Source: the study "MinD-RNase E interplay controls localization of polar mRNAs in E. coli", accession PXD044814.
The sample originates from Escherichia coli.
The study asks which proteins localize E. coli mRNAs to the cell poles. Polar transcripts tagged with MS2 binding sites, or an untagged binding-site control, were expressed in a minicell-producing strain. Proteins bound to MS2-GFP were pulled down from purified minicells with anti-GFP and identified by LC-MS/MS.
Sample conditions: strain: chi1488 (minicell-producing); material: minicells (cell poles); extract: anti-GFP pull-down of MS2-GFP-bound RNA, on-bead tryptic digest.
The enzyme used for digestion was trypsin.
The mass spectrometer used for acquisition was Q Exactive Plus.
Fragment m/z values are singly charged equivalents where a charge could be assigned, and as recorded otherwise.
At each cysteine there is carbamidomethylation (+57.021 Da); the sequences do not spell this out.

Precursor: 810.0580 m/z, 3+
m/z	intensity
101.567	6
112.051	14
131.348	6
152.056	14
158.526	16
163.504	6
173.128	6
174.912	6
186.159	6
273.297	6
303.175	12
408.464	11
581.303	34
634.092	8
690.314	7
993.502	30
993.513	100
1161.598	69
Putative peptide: LSPFFDEMQATPAPVEDIHGAR (uncertain)
Peak identities: 993.513 is y9, 1161.598 is y11, 581.303 is y11 2+, 303.175 is y3, 173.128 is a2